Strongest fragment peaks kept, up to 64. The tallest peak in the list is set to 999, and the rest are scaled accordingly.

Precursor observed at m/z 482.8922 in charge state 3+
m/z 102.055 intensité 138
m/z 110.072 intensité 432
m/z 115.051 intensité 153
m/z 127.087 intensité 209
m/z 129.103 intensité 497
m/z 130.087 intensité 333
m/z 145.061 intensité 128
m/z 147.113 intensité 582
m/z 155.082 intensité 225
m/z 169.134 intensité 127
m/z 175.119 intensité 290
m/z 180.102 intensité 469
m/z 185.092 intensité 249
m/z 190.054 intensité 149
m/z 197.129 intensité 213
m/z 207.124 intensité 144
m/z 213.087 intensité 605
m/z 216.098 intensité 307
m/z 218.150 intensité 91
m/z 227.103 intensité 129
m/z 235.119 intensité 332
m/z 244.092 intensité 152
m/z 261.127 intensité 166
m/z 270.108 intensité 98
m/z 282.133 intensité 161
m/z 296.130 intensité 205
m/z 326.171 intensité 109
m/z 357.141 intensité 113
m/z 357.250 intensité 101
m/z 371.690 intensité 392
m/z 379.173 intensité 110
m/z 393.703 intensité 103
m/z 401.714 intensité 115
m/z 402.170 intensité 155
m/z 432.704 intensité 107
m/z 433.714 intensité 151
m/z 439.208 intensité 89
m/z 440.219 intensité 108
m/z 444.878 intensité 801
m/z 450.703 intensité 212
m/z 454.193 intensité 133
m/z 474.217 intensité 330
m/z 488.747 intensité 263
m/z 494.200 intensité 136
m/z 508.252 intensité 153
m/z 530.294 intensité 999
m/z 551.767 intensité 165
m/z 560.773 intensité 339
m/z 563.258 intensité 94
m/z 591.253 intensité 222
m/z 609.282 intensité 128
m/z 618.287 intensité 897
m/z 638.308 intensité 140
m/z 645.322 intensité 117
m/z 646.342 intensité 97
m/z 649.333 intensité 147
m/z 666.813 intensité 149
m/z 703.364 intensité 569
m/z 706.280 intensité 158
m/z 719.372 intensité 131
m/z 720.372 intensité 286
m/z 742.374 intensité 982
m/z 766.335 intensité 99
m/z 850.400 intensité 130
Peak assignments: [(147.113, "y1 +K"), (218.150, "y2 +A"), (530.294, "y6"), (645.322, "y7 +D"), (742.374, "y8 +P"), (371.690, "y8 2+"), (440.219, "y9 2+ +H"), (488.747, "y10 2+ +P"), (560.773, "y12 2+ +GS"), (618.287, "y13 2+ +D"), (666.813, "y14 2+ +P"), (444.878, "y14 3+"), (115.051, "b2 +GG"), (129.103, "y1-H2O"), (130.087, "y1-NH3"), (551.767, "y12-H2O 2+"), (609.282, "y13-H2O 2+"), (216.098, "SAG internal"), (270.108, "GPD internal"), (357.141, "PDGS internal"), (379.173, "GSPH internal"), (454.193, "PDGSP internal"), (591.253, "PDGSPH internal"), (110.072, "imm(H)")]
Leading candidate: GGPDGSPHPDPSAGAK
Est. probability: 99%
Modifications: none
Formula: C60H91N19O23
Theoretical neutral mass: 1445.6535 Da
Explained intensity: 52%
Protein match: Corneodesmosin (CDSN, Q15517)
Residues: 469-484
Taxon: Homo sapiens
Measured neutral mass: 1445.655 Da

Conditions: The specimen is from Homo sapiens. Experimental condition: material: saliva; clinical group: healthy; fraction: 2. Method used for fragmentation: HCD.